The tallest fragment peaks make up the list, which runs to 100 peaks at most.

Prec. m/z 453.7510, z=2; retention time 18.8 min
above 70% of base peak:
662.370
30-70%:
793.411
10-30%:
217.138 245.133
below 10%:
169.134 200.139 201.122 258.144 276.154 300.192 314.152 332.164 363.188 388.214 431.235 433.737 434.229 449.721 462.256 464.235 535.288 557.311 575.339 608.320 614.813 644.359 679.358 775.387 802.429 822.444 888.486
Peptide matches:
  IMSIVSEK: 99%
Elemental formula: C39H71N9O13S
Precursor mass error: -1.9 ppm
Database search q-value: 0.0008
From protein: Uncharacterized protein (Tb05.30H13.330, Q57VD1)
Taxon: Trypanosoma brucei
Precursor neutral mass: 905.487 Da
Peak assignments: SI internal at 201.122 | a2 at 217.138 | b2 at 245.133 | y2-H2O at 258.144 | y2 at 276.154 | SIV internal at 300.192 | b3-H2O at 314.152 | b3 at 332.164 | y3 at 363.188 | MSIV internal at 431.235 | y4 at 462.256 | y5 at 575.339 | y6-H2O at 644.359 | y6 at 662.370 | y7 at 793.411

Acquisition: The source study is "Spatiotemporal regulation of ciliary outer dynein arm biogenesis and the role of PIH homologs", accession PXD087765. The sample was sourced from Trypanosoma brucei. Proteolytic enzyme: trypsin. Mass spectrometer used: TripleTOF 5600.